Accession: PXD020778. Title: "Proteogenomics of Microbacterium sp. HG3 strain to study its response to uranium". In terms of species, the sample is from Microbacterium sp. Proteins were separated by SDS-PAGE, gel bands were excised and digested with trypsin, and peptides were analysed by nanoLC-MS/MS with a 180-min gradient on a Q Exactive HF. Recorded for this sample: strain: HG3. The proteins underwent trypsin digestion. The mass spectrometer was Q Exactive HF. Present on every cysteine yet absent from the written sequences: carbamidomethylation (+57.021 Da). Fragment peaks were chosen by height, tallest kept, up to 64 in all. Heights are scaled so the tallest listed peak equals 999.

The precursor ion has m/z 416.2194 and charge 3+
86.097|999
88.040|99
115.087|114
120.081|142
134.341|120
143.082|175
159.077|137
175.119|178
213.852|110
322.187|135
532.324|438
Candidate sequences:
- AAADSADLPLFR [0.90]
Modified residues: none | Molecular formula: C55H87N15O18 | Theoretical neutral mass: 1245.6354 Da | Error: +0.8 ppm | Matched intensity: 91% | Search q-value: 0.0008 | Neutral mass: 1245.636 Da | Order taken from the database: A3-L8, P9-L10
Peak assignments:
- Imm-L/I, 86.097
- Imm-D, 88.040
- a2, 115.087
- Imm-F, 120.081
- b2, 143.082
- int(SA), 159.077
- y1, 175.119
- y2, 322.187
- y4, 532.324